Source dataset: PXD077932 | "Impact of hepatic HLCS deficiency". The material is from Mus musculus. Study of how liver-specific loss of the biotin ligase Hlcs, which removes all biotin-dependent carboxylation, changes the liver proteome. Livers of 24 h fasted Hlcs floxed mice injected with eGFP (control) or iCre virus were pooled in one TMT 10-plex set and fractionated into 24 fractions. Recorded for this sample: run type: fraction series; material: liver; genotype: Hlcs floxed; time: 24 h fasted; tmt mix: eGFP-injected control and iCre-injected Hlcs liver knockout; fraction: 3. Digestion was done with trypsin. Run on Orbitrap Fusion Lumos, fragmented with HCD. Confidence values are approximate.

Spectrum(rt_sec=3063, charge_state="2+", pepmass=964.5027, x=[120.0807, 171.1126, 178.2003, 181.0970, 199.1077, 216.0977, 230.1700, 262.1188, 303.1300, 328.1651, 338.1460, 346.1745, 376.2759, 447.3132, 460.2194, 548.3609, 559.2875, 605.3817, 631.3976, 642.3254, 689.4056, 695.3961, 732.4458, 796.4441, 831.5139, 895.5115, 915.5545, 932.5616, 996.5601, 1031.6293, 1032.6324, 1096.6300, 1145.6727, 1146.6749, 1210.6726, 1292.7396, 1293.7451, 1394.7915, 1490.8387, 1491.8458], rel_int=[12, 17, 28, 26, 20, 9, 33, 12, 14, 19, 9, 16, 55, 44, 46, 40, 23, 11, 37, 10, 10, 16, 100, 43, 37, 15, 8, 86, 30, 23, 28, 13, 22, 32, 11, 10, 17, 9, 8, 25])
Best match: STGGAPTFNVTVTM[+15.9949]TAK[+229.1629], 99%
PTMs: oxidation on M14 and a TMT 6/10/11-plex tag on K17 | Explained intensity: 75% | Bonds covered: 8 of 16 | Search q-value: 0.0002 | Organism: Mus musculus | Neutral mass: 1926.991 Da
What each peak is: y1 376.2759, y2 447.3132, y3 548.3609, y4 695.3961, y5 796.4441, y6 895.5115, y7 996.5601, b4 303.1300, y4-64 631.3976, y5-64 732.4458, y6-64 831.5139, y7-64 932.5616, y8-64 1031.6293, y9-64 1145.6727, y10-64 1292.7396, y12-64 1490.8387, TGG internal 216.0977, PTF-18 internal 328.1651, PTF internal 346.1745, PTFN internal 460.2194, PTFNV internal 559.2875, immonium F 120.0807, whole tag 230.1700, y8-64 iso1 1032.6324